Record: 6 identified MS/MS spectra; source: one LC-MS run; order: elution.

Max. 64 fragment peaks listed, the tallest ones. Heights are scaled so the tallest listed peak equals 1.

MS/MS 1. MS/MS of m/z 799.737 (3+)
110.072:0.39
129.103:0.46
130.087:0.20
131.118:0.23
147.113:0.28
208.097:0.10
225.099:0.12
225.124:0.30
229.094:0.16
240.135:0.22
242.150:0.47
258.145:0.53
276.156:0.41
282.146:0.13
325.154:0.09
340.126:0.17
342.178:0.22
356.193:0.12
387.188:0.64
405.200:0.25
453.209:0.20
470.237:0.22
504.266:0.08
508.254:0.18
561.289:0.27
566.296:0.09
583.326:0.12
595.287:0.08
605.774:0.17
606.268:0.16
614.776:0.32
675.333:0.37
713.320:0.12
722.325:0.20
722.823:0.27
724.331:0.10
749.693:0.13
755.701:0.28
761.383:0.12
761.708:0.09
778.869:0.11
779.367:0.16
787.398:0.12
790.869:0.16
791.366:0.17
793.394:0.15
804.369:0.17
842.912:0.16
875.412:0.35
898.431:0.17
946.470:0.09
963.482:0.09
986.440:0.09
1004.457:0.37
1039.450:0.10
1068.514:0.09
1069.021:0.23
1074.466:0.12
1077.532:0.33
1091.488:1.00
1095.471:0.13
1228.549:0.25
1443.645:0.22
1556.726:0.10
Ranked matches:
  (+42.01)-LGKRESKLGSAHSEAENGVEEK | strong
Mods: acetylation on the N-terminus; Matched intensity: 60%
Ion assignments:
147.113 y1+
276.156 y2+
405.200 y3+
504.266 y4+
561.289 y5+
675.333 y6+
804.369 y7+
875.412 y8+
1004.457 y9+
1091.488 y10+
1228.549 y11+
614.776 y11++
1443.645 y14+
722.325 y14++
1556.726 y15+
778.869 y15++
842.912 y16++
129.103 y1-H2O+
130.087 y1-NH3+
258.145 y2-H2O+
387.188 y3-H2O+
986.440 y9-H2O+
1074.466 y10-NH3+
605.774 y11-H2O++
606.268 y11-NH3++
713.320 y14-H2O++
225.099 int(HS)
110.072 Imm-H
722.823 y14++ M+1
779.367 y15++ M+1

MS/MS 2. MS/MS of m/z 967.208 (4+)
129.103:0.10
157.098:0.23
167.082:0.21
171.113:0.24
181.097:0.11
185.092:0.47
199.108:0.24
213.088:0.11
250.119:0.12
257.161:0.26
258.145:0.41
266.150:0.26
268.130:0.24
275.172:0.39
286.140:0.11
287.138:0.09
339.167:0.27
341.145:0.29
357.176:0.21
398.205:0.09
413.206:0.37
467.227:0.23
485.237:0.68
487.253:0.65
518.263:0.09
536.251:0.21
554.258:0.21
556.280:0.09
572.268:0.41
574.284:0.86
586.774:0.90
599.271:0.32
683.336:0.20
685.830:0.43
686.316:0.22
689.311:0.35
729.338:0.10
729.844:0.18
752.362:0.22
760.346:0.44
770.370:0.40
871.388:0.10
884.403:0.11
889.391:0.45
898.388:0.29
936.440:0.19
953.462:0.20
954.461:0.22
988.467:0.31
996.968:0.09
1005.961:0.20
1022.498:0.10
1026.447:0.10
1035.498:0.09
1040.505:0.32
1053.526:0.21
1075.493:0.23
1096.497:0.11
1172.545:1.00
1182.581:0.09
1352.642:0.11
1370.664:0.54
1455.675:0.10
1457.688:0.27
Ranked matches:
  AHSEAENGVEEKKKAC(+57.02)RSPTAQSPTPSVEADSPDQK | strong
Mods: carbamidomethylation on C16; Matched intensity: 72%
Ion assignments:
275.172 y2+
487.253 y4+
574.284 y5+
689.311 y6+
760.346 y7+
889.391 y8+
988.467 y9+
1075.493 y10+
1172.545 y11+
586.774 y11++
1370.664 y13+
685.830 y13++
1457.688 y14+
729.338 y14++
129.103 y1-H2O+
257.161 y2-H2O+
258.145 y2-NH3+
556.280 y5-H2O+
871.388 y8-H2O+
1352.642 y13-H2O+
1040.505 y20-H2O++
954.461 b17-NH3++
157.098 int(GV)
167.082 int(SP-H2O)
171.113 int(PT-CO)
181.097 int(PT-H2O)
185.092 int(SP)
199.108 int(PT)
213.088 int(PD)
268.130 int(GVE-H2O)
286.140 int(GVE)
287.138 int(AQS)
341.145 int(PDQ)
357.176 int(SPTA)
398.205 int(PTAQ)
413.206 int(PSVE)
485.237 int(PTAQS)
599.271 int(PSVEAD)

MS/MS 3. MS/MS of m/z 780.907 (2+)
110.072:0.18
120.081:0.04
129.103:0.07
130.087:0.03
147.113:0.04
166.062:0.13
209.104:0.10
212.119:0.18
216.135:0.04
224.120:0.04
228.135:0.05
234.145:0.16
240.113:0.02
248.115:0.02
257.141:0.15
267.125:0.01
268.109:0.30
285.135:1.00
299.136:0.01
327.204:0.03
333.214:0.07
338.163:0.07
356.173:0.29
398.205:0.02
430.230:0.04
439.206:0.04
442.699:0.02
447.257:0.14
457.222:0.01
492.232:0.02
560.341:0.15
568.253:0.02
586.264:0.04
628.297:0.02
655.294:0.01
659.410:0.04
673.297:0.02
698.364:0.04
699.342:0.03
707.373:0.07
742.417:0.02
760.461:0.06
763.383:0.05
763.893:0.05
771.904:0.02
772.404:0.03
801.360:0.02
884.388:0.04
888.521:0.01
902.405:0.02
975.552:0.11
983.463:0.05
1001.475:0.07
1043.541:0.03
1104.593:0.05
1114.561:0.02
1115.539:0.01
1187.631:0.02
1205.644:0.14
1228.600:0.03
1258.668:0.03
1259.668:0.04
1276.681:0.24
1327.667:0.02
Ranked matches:
  FHATESQTVLNVSK | very strong
Mods: none; Matched intensity: 81%
Ion assignments:
147.113 y1+
234.145 y2+
333.214 y3+
447.257 y4+
560.341 y5+
659.410 y6+
760.461 y7+
888.521 y8+
975.552 y9+
1104.593 y10+
1205.644 y11+
1276.681 y12+
707.373 y13++
285.135 b2+
356.173 b3+
457.222 b4+
586.264 b5+
673.297 b6+
801.360 b7+
902.405 b8+
1001.475 b9+
1114.561 b10+
1228.600 b11+
1327.667 b12+
129.103 y1-H2O+
130.087 y1-NH3+
216.135 y2-H2O+
430.230 y4-NH3+
1187.631 y11-H2O+
1258.668 y12-H2O+
698.364 y13-H2O++
267.125 b2-H2O+
338.163 b3-H2O+
439.206 b4-H2O+
568.253 b5-H2O+
884.388 b8-H2O+
442.699 b8-H2O++
983.463 b9-H2O+
492.232 b9-H2O++
699.342 b13-NH3++
257.141 a2+
771.904 precursor-H2O++
209.104 int(HA)
228.135 int(LN)
327.204 int(VLN)
110.072 Imm-H
120.081 Imm-F
772.404 precursor-H2O++ M+1
1259.668 y12-H2O+ M+1

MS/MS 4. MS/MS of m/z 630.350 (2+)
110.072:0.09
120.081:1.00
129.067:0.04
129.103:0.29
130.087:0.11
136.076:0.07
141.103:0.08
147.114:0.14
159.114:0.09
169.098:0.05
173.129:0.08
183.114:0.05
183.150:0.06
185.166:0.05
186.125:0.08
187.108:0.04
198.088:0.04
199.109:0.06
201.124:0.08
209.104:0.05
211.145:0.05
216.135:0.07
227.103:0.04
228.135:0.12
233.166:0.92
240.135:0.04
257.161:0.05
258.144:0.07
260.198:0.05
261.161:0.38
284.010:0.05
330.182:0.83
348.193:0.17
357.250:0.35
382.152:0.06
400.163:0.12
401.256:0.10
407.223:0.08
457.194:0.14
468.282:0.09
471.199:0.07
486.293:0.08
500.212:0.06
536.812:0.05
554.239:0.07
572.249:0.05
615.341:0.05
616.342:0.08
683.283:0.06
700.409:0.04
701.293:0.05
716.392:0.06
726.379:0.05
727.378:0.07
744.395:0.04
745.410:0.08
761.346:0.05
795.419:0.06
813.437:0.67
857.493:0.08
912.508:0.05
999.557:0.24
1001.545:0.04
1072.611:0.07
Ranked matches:
  FLSVPTEEPLK | very strong
Mods: none; Matched intensity: 71%
Ion assignments:
147.114 y1+
260.198 y2+
357.250 y3+
486.293 y4+
615.341 y5+
716.392 y6+
813.437 y7+
407.223 y7++
912.508 y8+
261.161 b2+
348.193 b3+
129.103 y1-H2O+
130.087 y1-NH3+
468.282 y4-H2O+
330.182 b3-H2O+
233.166 a2+
159.114 int(SV-CO)
169.098 int(SV-H2O)
173.129 int(LS-CO)
183.114 int(LS-H2O)
183.150 int(PL-CO)
187.108 int(SV)
199.109 int(PT)
201.124 int(LS)
211.145 int(PL)
227.103 int(EP)
457.194 int(PTEE)
120.081 Imm-F

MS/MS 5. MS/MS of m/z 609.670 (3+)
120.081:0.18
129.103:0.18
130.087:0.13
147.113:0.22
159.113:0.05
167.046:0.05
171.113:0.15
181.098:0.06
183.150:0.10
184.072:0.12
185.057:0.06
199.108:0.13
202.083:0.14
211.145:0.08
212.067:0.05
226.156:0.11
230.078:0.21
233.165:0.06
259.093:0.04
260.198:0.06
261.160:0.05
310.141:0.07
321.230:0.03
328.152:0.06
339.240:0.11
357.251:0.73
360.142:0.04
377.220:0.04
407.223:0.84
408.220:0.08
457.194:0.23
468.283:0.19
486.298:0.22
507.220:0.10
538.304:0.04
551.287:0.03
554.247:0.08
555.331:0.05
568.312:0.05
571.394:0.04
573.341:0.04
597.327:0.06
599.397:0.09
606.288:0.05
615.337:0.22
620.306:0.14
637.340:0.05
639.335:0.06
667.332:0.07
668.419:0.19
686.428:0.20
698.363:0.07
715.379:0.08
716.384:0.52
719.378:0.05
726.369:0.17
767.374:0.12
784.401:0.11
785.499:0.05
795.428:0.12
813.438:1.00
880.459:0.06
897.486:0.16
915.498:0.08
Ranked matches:
  (+42.01)-FHKLFLSVPTEEPLK | strong
Mods: acetylation on the N-terminus; Matched intensity: 67%
Ion assignments:
147.113 y1+
260.198 y2+
357.251 y3+
486.298 y4+
615.337 y5+
716.384 y6+
813.438 y7+
407.223 y7++
129.103 y1-H2O+
130.087 y1-NH3+
339.240 y3-H2O+
468.283 y4-H2O+
597.327 y5-H2O+
795.428 y7-H2O+
698.363 b5-NH3+
171.113 int(PT-CO)
181.098 int(PT-H2O)
183.150 int(PL-CO)
199.108 int(PT)
211.145 int(PL)
233.165 int(LF-CO)
259.093 int(EE)
261.160 int(LF)
310.141 int(PTE-H2O)
328.152 int(PTE)
360.142 int(TEE)
457.194 int(PTEE)
554.247 int(PTEEP)
667.332 int(PTEEPL)
120.081 Imm-F

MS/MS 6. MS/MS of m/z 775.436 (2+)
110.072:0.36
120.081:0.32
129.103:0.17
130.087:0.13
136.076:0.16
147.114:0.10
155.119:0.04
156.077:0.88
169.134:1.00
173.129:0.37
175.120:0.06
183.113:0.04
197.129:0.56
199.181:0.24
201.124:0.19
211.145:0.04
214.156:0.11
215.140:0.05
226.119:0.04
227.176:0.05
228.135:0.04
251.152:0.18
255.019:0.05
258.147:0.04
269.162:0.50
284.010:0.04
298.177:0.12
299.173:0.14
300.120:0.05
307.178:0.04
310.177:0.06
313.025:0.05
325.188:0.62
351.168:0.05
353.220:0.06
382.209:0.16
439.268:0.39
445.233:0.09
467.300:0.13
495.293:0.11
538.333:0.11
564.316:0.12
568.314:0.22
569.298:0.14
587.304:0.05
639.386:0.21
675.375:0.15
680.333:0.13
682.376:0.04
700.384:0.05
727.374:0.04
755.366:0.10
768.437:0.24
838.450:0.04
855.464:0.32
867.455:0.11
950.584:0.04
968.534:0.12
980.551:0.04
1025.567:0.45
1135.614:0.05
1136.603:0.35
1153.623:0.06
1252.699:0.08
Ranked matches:
  SLPVQGLSETVGILH | very strong
Mods: none; Matched intensity: 77%
Ion assignments:
156.077 y1+
269.162 y2+
439.268 y4+
538.333 y5+
639.386 y6+
768.437 y7+
855.464 y8+
968.534 y9+
1025.567 y10+
1153.623 y11+
1252.699 y12+
675.375 y13++
201.124 b2+
298.177 b3+
251.152 y2-H2O+
1135.614 y11-H2O+
1136.603 y11-NH3+
568.314 y11-H2O++
183.113 b2-H2O+
564.316 b6-H2O+
173.129 a2+
169.134 int(PV-CO)
197.129 int(PV)
199.181 int(IL-CO)
211.145 int(LP)
227.176 int(IL)
228.135 int(VQ)
258.147 int(GLS)
299.173 int(QGL)
325.188 int(PVQ)
382.209 int(PVQG)
495.293 int(PVQGL)
110.072 Imm-H

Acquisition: The sample under study is from Homo sapiens. Fragmentation: HCD.